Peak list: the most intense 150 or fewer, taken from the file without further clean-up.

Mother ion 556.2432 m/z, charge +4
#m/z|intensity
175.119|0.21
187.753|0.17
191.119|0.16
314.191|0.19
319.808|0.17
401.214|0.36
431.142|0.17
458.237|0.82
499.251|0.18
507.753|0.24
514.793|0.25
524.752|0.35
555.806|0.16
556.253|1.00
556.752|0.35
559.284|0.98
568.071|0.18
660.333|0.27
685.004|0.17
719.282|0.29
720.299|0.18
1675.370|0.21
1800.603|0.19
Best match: NRDMSDNHKGEDYTTGPER (confidence 0.90)
Modifications: none | Elemental formula: C88H136N30O36S | Calculated monoisotopic mass: 2220.9454 Da | Mass error: -0.8 ppm | Share of listed intensity explained: 40% | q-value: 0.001 | Precursor neutral mass: 2220.944 Da | Residues whose order the peaks leave open: N1-D6, N7-Y13, P17-E18
Interpreted peaks:
y1: 175.119
y3: 401.214
y4: 458.237
y5: 559.284
y6: 660.333
b6: 719.282

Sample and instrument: The study's record names Leishmania tarentolae and Trypanosoma cruzi cruzi. The protease here was trypsin. Recorded on Q Exactive.